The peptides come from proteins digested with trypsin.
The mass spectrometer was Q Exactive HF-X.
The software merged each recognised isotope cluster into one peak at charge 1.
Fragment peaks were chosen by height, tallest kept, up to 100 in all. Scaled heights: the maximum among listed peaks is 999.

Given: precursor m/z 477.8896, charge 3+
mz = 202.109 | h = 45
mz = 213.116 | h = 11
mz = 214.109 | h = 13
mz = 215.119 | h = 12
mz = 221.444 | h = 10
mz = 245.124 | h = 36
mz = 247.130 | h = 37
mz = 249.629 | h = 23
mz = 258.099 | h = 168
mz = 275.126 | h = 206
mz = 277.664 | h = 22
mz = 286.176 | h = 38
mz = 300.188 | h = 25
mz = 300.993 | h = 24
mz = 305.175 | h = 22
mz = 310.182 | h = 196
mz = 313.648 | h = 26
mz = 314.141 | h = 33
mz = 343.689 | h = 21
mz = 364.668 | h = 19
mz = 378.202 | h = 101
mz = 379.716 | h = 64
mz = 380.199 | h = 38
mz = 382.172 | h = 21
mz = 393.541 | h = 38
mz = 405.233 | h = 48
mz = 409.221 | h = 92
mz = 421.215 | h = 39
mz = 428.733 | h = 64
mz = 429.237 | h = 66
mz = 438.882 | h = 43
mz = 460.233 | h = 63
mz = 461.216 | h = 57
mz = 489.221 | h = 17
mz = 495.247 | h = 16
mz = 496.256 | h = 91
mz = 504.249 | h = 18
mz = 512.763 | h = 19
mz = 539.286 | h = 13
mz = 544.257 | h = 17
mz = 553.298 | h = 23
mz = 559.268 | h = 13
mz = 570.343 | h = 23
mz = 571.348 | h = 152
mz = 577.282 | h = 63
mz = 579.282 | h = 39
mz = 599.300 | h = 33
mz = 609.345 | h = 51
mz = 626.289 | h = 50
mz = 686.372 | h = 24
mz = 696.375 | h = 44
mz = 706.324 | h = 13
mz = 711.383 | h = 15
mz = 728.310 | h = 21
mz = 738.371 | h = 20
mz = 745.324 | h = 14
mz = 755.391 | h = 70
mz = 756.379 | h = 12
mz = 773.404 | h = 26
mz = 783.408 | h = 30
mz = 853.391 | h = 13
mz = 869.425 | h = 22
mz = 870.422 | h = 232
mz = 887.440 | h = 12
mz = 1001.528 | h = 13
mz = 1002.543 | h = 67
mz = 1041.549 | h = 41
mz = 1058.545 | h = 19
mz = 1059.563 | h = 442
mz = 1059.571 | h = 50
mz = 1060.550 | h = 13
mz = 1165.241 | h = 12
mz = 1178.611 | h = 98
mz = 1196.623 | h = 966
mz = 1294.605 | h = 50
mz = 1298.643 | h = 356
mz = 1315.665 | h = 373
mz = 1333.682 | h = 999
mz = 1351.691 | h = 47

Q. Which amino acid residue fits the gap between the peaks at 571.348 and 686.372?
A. The separation is 115.024, consistent with aspartate (D) at residue mass 115.027.

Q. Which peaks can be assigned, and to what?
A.
- y10-H3PO4, 1196.623
- y9-H3PO4, 1059.563
- y7-H3PO4, 870.422
- b2, 275.126
- y2, 310.182
- y4, 571.348
- y6-H3PO4++, 378.202
- y6-H3PO4, 755.391
- y8-H3PO4, 1002.543
- b10-H3PO4++, 577.282
- y10, 1294.605
- y3-H2O, 421.215
- y4++, 286.176
- a2, 247.130
- b3-H2O, 314.141
- y5, 686.372
- y4-NH3++, 277.664
- int GK[Label:2H(4)]D, 305.175
- y5++, 343.689
- b7-H3PO4++, 382.172
- b9-H3PO4++, 512.763
- y9-H3PO4 isotope, 1060.550

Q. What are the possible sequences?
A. HHGK[Label:2H(4)]DS[Phospho]DK[Label:2H(4)]EER[Label:13C(6)] (confident)

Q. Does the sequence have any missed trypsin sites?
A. None.

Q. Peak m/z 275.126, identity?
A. Assignment for m/z 275.126: b2, i.e. the first 2 residues (HH), charge 1+.